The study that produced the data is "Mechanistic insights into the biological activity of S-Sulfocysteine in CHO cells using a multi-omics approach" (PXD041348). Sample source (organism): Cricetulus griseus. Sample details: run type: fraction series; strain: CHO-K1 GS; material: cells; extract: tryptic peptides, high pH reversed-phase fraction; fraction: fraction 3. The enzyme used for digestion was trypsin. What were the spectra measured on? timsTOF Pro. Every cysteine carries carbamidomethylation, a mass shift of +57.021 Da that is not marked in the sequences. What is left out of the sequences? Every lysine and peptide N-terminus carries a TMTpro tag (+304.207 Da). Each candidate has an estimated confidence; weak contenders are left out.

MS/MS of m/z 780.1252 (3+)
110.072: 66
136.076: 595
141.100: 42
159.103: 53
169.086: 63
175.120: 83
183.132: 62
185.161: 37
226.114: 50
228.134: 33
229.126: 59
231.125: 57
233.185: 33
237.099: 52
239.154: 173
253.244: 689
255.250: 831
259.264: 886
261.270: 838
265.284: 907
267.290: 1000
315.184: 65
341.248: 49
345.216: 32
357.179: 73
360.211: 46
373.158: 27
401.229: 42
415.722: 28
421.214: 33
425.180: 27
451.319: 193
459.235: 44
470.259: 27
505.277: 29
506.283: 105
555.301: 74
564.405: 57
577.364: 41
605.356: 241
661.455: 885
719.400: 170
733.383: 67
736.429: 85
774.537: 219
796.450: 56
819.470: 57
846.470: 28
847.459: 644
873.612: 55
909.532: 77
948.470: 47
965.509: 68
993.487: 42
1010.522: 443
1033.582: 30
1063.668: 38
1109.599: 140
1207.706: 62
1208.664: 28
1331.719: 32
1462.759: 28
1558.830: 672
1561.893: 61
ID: SGGVNQYVVQEVLPIK, probability 0.99
Modifications: only the fixed ones | Formula: C94[13C]14H178N22[15N]4O30 | Calculated mass: 2337.3553 Da | Error: -0.7 ppm | Backbone bonds with an ion: 12 of 15 | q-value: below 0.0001 | Taxon: Cricetulus griseus | Observed mass: 2337.354 Da
Explained peaks:
Imm-Y	136.08
internal VQE	357.18
y1	451.32
internal QEVL	470.26
b3	506.28
y2	564.41
a4	577.36
b4	605.36
y3	661.46
b5	719.40
y4	774.54
b6	847.46
y5	873.61
b7-NH3	993.49
b7	1010.52
b8	1109.60
b9	1208.66